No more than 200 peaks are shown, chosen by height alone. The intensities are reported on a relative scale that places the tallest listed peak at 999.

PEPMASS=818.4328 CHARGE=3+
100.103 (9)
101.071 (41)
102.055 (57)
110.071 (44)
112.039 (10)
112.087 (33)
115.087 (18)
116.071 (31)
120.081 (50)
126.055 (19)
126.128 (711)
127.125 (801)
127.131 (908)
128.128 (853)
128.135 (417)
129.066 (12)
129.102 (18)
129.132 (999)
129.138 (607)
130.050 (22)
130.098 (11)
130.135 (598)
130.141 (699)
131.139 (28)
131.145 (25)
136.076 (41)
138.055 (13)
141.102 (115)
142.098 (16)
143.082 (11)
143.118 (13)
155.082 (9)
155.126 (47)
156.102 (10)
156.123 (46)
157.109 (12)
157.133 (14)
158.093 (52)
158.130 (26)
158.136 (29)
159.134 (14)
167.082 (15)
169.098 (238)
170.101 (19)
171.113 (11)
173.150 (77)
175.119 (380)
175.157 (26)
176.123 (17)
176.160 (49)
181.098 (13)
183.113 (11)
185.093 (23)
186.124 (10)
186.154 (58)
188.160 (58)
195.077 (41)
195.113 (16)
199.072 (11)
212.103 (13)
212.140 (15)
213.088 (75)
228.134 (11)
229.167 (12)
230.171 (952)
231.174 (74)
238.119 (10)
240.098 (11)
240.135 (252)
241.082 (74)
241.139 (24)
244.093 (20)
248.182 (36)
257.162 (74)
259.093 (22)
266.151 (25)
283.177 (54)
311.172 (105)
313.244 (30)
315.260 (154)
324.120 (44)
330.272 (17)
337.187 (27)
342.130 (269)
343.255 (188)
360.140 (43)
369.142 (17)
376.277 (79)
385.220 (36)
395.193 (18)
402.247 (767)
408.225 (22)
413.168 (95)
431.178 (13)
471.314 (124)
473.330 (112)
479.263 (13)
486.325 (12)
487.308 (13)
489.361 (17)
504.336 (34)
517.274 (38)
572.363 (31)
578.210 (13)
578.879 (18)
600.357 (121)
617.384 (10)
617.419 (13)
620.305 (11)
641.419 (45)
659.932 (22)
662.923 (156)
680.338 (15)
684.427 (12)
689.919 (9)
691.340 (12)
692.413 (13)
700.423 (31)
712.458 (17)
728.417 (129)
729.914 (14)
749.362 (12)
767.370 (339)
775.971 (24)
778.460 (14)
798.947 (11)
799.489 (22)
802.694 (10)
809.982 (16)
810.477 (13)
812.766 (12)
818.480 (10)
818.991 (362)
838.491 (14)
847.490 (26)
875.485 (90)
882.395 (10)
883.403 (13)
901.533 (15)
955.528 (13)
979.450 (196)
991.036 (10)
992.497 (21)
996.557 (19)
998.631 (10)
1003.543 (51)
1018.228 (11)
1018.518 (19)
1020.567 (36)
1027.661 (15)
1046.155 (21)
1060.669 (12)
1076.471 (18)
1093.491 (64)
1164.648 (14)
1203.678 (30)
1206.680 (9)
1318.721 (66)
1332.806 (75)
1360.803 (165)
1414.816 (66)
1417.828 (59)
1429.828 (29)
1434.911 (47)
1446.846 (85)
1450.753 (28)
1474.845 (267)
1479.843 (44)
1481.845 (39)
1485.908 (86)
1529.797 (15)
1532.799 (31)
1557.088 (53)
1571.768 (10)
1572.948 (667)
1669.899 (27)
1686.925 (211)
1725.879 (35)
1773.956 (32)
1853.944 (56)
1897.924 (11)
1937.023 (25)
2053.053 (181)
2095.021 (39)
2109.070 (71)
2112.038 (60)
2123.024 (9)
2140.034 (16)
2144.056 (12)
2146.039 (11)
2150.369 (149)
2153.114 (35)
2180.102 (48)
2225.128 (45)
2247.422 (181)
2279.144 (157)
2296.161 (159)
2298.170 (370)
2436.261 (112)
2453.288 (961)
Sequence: [TMT6plex]-IQEQFQK[TMT6plex]NPDSYN[Deamidated]GAVR
Reliability: 0.99
Next best: none close
Molecular formula: C102[13C]8H171N27[15N]2O34; Calculated mass: 2452.2752 Da; Mass error: +0.5 ppm; Matched intensity: 66%; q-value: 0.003; Protein: NudC domain-containing protein 3 (NUDCD3, Q8IVD9); Species: Homo sapiens; Precursor neutral mass: 2452.277 Da; Order not shown by the fragments: none
Assignments: 175.119 (y1), 402.247 (y4), 517.274 (y5), 680.338 (y6), 767.370 (y7), 882.395 (y8), 979.450 (y9), 1093.491 (y10), 1450.753 (y11), 1725.879 (y13), 1853.944 (y14), 343.255 (b1), 471.314 (b2), 600.357 (b3), 728.417 (b4), 875.485 (b5), 1003.543 (b6), 1360.803 (b7), 1474.845 (b8), 1686.925 (b10), 1773.956 (b11), 1937.023 (b12), 2109.070 (b14), 2180.102 (b15), 157.109 (y1-H2O), 158.093 (y1-NH3), 257.162 (y2-NH3), 385.220 (y4-NH3), 749.362 (y7-H2O), 1076.471 (y10-NH3), 1669.899 (b10-NH3), 315.260 (a1), 572.363 (a3), 700.423 (a4), 847.490 (a5), 1332.806 (a7), 1446.846 (a8), 812.766 (parent-NH3^3+), 2453.288 (parent), 228.134 (internal-GAV), 244.093 (internal-N[Deamidated]GA), 578.210 (internal-PDSYN[Deamidated]), 101.071 (imm(Q)), 102.055 (imm(E)), 112.087 (imm(R-NH3)), 120.081 (imm(F)), 136.076 (imm(Y)), 230.171 (cleaved tag), 126.128 (tag reporter), 127.125 (tag reporter), 127.131 (tag reporter), 128.128 (tag reporter), 128.135 (tag reporter), 129.132 (tag reporter), 129.138 (tag reporter), 130.135 (tag reporter), 130.141 (tag reporter), 131.139 (tag reporter), 131.145 (tag reporter), 176.123 (y1 M+1), 231.174 (cleaved tag M+1)

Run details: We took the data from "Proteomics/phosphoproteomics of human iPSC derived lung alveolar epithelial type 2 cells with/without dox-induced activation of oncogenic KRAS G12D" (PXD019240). This one is from Homo sapiens. Experimental condition: strain: iPSC line with NKX2-1 GFP and SFTPC tdTomato reporters; material: iPSC-derived alveolar epithelial type 2 cells; genotype: doxycycline-inducible KRAS G12D in AAVS1; extract: whole proteome; tmt mix: doxycycline vs vehicle. Proteolytic enzyme: trypsin. Data were collected on Q Exactive HF-X. Peaks come from MaxQuant's processed lists, in which most multiply charged fragments are given as 1+.